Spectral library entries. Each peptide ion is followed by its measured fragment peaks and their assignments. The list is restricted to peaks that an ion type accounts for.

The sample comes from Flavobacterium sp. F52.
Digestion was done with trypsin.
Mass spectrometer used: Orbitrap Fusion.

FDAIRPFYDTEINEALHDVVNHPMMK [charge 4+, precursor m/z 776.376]
(1126.5419, 14.7) [b9 isotope]; (1125.5377, 11.0) [b9]; (1046.9956, 14.4) [y18²⁺]; (1010.5013, 12.2) [b8]; (989.4800, 38.7) [y17²⁺]; (985.8068, 100.0) [y25³⁺]
(947.4630, 73.9) [y24³⁺]; (939.4561, 32.7) [b16-H2O²⁺]; (938.9501, 22.0) [y16²⁺]; (929.9596, 19.5) [y16-H2O²⁺]; (923.7795, 10.2) [y23³⁺]; (886.0860, 12.1) [y22³⁺]
(874.4314, 81.5) [y15²⁺]; (856.4055, 14.1) [y7]; (847.4513, 21.8) [b7]; (817.8910, 86.1) [y14²⁺]; (809.3901, 14.0) [y14-NH3²⁺]; (761.3669, 23.8) [y13²⁺ isotope]
(760.8654, 19.1) [y13²⁺]; (696.8479, 32.6) [y12²⁺ isotope]; (696.3437, 20.9) [y12²⁺]; (678.3179, 15.2) [b11²⁺]; (669.3098, 20.3) [b11-H2O²⁺]; (661.3319, 12.3) [y11²⁺ isotope]
(660.8338, 11.9) [y11²⁺]; (626.3079, 10.1) [y16³⁺]; (613.7916, 21.4) [b10²⁺]; (604.7889, 47.9) [b10-H2O²⁺]; (604.2887, 34.0) [y10²⁺]; (603.3187, 22.0) [b5]
(583.2927, 26.3) [y15³⁺]; (563.2651, 14.8) [b9²⁺]; (506.2432, 43.7) [y4]; (334.1386, 10.3) [b3]; (263.1049, 29.0) [b2]; (235.1082, 16.6) [a2]
Certainty: very strong, 99%

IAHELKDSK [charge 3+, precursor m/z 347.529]
(719.3896, 100.0) [y6]; (701.3773, 35.2) [y6-H2O]; (590.3486, 36.7) [y5]; (486.2532, 30.0) [internal ELKD]; (477.2690, 42.5) [y4]; (464.2511, 52.4) [y8²⁺]
(460.2468, 10.1) [y4-NH3]; (459.2586, 13.6) [y4-H2O]; (455.2413, 11.9) [y8-H2O²⁺]; (451.2271, 40.6) [b4]; (439.2285, 10.6) [b8-NH3²⁺]; (428.7320, 23.0) [y7²⁺]
(419.7220, 12.2) [y7-H2O²⁺]; (349.1707, 49.8) [y3]; (338.1469, 71.3) [internal AHE]; (331.1598, 11.4) [y3-H2O]
Certainty: very strong, 99%